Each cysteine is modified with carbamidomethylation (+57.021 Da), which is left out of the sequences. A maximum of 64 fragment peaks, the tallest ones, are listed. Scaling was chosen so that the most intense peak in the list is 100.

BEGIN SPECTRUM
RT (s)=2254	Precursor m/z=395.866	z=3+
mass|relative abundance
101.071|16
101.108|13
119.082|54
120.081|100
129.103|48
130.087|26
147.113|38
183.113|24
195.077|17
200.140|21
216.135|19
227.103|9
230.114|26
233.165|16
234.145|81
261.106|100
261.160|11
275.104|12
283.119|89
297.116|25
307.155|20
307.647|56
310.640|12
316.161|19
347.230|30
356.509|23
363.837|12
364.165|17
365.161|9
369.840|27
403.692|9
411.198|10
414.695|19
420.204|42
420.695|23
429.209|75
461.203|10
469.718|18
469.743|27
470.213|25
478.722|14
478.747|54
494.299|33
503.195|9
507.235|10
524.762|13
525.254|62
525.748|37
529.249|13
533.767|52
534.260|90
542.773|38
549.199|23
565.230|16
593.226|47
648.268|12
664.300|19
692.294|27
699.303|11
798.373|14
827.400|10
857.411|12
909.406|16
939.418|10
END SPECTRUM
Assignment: TQVPEVFLSK and a calcium ion in place of two protons (+37.947 Da), position not fixed by the fragments
Assignment confidence: fairly high, 90%
Protein: Vitamin D-binding protein (Gc, P21614)
Protein positions: 354-363
Species: Mus musculus
Measured neutral mass: 1184.576 Da
Annotated peaks:
imm F: 120.081
y(9)-NH3 2+: 534.260
y(2): 234.145
y(7) 2+: 429.209
y(8) 2+: 478.747
y(9)-H2O 2+: 533.767
y(1)-H2O: 129.103
b(5): 593.226
y(7)-H2O 2+: 420.204
y(1): 147.113
y(9) 2+: 542.773
y(4): 494.299
y(3): 347.230
b(6): 692.294
b(2): 230.114
y(1)-NH3: 130.087
y(7)-NH3 2+: 420.695
y(2)-H2O: 216.135
a(6): 664.300
int FL-CO: 233.165
imm Q: 101.071
a(5): 565.230
imm K: 101.108
y(7): 857.411
int FL: 261.160

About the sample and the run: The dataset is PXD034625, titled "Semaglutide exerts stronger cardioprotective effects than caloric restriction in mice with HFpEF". Sample species: Mus musculus. Conditions of this sample: material: blood plasma. Digestion protease: trypsin. The technique used to fragment the peptides was HCD.